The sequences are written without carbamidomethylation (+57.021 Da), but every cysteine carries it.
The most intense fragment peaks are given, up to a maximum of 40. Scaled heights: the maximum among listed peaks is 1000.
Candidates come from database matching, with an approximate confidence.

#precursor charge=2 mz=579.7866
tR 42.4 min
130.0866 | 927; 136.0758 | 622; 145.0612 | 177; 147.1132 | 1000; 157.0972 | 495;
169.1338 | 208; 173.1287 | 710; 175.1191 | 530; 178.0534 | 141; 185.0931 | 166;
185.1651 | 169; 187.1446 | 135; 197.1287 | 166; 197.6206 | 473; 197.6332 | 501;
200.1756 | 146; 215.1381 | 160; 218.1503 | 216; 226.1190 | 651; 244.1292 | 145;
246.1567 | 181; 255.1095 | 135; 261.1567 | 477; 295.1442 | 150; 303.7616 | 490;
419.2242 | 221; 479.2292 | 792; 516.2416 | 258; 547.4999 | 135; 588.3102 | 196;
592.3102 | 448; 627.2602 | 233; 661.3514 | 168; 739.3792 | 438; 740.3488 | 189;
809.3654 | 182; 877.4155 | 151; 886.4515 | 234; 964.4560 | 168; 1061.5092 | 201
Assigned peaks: 130.0866: y1-NH3, 147.1132: y1, 244.1292: y2-NH3, 261.1567: y2, 419.2242: y4, 627.2602: b6, 661.3514: y6, 740.3488: b7, 809.3654: b8-H2O, 964.4560: y9, 1061.5092: y10
Top hit: PPSSEELSANK (99%)
Mods: none
Mass error: +1.9 ppm
Share of listed intensity explained: 30%
Cleavages seen: 7 of 10
Cleavage: one end was not made by the enzyme
Order not shown by the fragments: S3-E5, S8-A9

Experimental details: Sample: Equus caballus. Conditions of this sample: material: dental pulp of cheek tooth; extract: guanidine hydrochloride extract. The protease used was trypsin. The experiment used Q Exactive HF as its mass spectrometer.